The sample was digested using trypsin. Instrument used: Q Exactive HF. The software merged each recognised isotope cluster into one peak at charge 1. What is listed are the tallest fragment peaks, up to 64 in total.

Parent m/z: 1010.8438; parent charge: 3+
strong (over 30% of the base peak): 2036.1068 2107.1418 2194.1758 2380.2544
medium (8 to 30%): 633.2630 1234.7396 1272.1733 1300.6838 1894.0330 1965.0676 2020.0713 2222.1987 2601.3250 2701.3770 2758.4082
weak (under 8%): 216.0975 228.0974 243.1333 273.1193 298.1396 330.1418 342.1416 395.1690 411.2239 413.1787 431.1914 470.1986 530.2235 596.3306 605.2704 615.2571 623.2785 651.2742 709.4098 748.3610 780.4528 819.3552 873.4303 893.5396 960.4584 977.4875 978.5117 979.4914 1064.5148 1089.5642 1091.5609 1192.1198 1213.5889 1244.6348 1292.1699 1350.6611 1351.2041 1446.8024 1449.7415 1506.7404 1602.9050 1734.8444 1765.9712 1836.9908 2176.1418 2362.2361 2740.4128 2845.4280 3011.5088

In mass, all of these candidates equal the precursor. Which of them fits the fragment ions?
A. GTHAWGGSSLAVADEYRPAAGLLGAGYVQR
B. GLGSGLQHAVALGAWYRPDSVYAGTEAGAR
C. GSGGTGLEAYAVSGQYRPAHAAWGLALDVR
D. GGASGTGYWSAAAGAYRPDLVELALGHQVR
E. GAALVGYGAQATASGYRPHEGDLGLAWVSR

Select D (GGASGTGYWSAAAGAYRPDLVELALGHQVR). Ion types: b and y; matched: 0 for A, 1 for B, 0 for C, 25 for D and 1 for E.

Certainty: almost certain, 99%
Assigned peaks: 216.0975: int GAS; 243.1333: int EL; 273.1193: b4+; 330.1418: b5+; 413.1787: b6-H2O+; 431.1914: b6+; 470.1986: b7-H2O+; 596.3306: y5+; 623.2785: a8+; 633.2630: b8-H2O+; 651.2742: b8+; 709.4098: y6+; 780.4528: y7+; 819.3552: b9-H2O+; 893.5396: y8+; 1234.7396: y11+; 1272.1733: y23++; 1292.1699: y24-NH3++; 1300.6838: y24++; 1351.2041: y25++; 1446.8024: y13+; 1449.7415: y28-H2O++; 1602.9050: y14+; 1765.9712: y15+; 1836.9908: y16+; 1894.0330: y17+; 1965.0676: y18+; 2036.1068: y19+; 2107.1418: y20+; 2176.1418: y21-H2O+; 2194.1758: y21+; 2362.2361: y22-H2O+; 2380.2544: y22+; 2701.3770: y25+; 2740.4128: y26-H2O+; 2758.4082: y26+; 2845.4280: y27+